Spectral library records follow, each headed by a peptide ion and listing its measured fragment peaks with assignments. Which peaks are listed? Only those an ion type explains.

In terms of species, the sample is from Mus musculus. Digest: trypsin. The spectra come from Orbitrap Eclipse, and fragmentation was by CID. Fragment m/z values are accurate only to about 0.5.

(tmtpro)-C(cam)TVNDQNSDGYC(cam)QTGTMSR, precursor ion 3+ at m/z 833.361
262.22, int 8 "y2"
393.03, int 59 "y3"
548.49, int 9 "b2-H2O"
551.40, int 24 "y5"
660.91, int 27 "b9-H2O++"
665.51, int 100 "b3"
670.20, int 12 "b9++"
682.22, int 41 "y12++"
689.62, int 9 "b10-H2O++"
698.30, int 39 "b10++"
779.87, int 98 "b11++"
924.07, int 42 "b13++"
965.37, int 50 "b14-H2O++"
967.07, int 47 "y17++"
974.88, int 81 "b14++"
1022.64, int 32 "b6"
1136.69, int 15 "b7"
1153.94, int 54 "b18-H2O++"
1162.85, int 14 "b18++"
1275.44, int 14 "y11"
1338.58, int 21 "b9"
1339.66, int 10 "b9 M+1"
1362.52, int 13 "y12"
1363.55, int 10 "y12 M+1"
1558.60, int 35 "b11"
Conf.: 99%

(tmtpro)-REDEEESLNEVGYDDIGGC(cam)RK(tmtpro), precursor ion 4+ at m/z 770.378
353.25, int 11 "b3++"
417.78, int 10 "b4++"
451.39, int 12 "y1"
497.88, int 100 "y6++"
546.94, int 17 "b6++"
555.21, int 81 "y7++"
646.95, int 48 "b8++"
694.37, int 27 "y9++"
722.61, int 90 "y10++"
818.02, int 42 "b11++"
824.60, int 9 "y4"
837.08, int 17 "y12++"
893.88, int 19 "y13++"
946.37, int 12 "b5-NH3"
985.65, int 72 "b14++"
994.44, int 17 "y6 or y15++"
1043.13, int 83 "b15++"
1123.53, int 33 "y17++"
Conf.: 99%